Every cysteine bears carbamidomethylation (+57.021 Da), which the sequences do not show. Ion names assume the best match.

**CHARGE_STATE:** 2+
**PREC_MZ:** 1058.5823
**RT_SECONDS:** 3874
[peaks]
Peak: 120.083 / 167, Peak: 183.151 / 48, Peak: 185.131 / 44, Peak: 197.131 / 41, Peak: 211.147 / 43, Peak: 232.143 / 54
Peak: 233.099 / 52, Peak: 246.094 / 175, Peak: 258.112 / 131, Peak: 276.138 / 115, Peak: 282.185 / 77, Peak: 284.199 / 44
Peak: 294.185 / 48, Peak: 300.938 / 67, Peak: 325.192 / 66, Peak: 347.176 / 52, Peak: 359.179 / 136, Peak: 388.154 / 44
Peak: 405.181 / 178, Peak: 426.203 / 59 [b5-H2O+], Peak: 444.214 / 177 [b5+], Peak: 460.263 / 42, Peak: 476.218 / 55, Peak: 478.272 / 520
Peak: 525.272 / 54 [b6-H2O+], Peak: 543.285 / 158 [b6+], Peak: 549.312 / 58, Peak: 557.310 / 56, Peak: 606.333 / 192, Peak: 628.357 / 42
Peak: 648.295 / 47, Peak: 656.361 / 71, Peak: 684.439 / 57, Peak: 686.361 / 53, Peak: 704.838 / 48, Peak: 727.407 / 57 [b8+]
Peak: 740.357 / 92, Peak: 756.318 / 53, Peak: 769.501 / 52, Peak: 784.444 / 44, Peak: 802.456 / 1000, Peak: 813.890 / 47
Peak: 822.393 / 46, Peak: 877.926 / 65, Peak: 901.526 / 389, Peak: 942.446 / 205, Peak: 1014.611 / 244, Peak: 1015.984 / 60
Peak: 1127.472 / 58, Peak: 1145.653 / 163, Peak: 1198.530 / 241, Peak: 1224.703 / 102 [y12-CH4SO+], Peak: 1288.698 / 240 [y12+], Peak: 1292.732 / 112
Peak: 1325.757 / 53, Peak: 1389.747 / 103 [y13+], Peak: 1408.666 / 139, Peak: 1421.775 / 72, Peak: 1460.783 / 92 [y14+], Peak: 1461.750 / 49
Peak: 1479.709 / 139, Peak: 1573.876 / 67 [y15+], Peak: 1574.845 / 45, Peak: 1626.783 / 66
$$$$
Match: SGDLAVLATPALVAM[Oxidation]LEETAK
ID confidence: fairly high
PTMs: oxidation on M15
Chemical formula: C92H158N22O32S
Calculated mass: 2115.1133 Da
Matched intensity: 15%
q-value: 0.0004
Source protein: Hotdog domain-containing protein (RAK27_17550, A0AAW9JYT2)
Location: 22-42
Observed mass: 2115.150 Da
Order not fixed by the main ion series: S1-A5, P10-K21

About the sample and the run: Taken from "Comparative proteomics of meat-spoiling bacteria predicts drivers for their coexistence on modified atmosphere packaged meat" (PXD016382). Conditions of this sample: material: bacterial cells; medium: meat simulation medium; time: exponential growth phase. Enzymatic digestion was performed using trypsin. Mass spectrometer Q Exactive HF-X, fragmentation HCD.